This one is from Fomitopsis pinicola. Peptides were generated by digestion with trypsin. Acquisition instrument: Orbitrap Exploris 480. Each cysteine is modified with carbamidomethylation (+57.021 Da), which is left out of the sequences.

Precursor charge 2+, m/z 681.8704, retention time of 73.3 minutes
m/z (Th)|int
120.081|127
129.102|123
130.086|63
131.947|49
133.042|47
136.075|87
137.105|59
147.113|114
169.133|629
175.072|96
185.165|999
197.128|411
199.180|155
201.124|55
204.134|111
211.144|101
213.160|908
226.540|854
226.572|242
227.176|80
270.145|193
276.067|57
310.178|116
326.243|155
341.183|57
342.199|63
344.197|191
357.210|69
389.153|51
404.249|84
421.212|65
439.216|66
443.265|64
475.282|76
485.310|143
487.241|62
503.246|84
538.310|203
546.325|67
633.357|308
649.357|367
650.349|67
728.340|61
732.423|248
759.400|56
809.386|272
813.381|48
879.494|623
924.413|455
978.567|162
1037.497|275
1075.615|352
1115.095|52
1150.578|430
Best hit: IVLLDCPLEYK
Confidence: 0.99
Alternative assignments: none close
Mass error: -0.2 ppm
Explained intensity: 43%
Bonds covered: 8 of 10
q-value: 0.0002
From protein: T-complex protein 1 subunit gamma (FOMPIDRAFT_1024271, S8E3P8)
Position in protein: 240-250
Measured neutral mass: 1361.726 Da
Order taken from the database: I1-V2, P7-L8
Ion assignments:
y1-H2O	129.10
y1-NH3	130.09
C(cam) immonium	133.04
Y immonium	136.08
y1	147.11
a2	185.17
b2	213.16
y2	310.18
b3	326.24
int(LLD)	342.20
y3-H2O	421.21
y3	439.22
int(PLEY)	503.25
y5	649.36
y6	809.39
y7	924.41
y8	1037.50
y9	1150.58